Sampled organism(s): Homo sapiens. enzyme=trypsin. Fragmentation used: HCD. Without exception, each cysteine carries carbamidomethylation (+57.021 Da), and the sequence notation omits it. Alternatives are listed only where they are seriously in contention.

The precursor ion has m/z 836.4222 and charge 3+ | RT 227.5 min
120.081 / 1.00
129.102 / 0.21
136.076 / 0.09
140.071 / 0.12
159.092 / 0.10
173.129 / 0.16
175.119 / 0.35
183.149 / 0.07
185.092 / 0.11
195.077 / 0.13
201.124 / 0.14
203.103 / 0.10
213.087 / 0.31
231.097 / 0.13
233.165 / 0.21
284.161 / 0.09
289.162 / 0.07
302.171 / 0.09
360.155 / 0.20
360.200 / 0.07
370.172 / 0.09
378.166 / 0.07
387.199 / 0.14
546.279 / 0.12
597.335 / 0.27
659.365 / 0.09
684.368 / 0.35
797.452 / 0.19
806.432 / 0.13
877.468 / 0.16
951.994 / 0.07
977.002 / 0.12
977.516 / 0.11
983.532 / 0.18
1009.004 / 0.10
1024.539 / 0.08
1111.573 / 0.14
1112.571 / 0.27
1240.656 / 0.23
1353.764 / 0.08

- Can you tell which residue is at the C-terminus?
  R (arginine).

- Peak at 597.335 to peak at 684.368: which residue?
  A residue mass of 87.032, that of serine (S), matches the observed gap of 87.033.

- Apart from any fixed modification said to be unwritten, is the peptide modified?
  Yes, this peptide carries oxidation on M9.

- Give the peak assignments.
  175.119 = y1 +R; 387.199 = y3 +PD; 597.335 = y5 +PL; 684.368 = y6 +S; 797.452 = y7 +L; 983.532 = y8 +W; 1112.571 = y9 +E; 1353.764 = y11 +IK; 1009.004 = y18²⁺; 231.097 = b2 +ET; 378.166 = b3 +F; 370.172 = y3-NH3; 977.002 = y18-CH4SO²⁺; 213.087 = b2-H2O; 360.155 = b3-H2O; 203.103 = a2; 185.092 = int(SP); 120.081 = F immonium; 159.092 = W immonium

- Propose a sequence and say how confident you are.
  ETFIDSGVM[+15.9949]SAIKEWLSPLPDR
How sure: 99%
Looks chimeric with: SLTMESFAFLWAGGR/2 at m/z 836.91, with 201.124 = b2; 289.162 = y3; 302.171 = b3; 360.200 = y4; 546.279 = y5; 659.365 = y6; 806.432 = y7; 877.468 = y8; 1024.539 = y9; 1111.573 = y10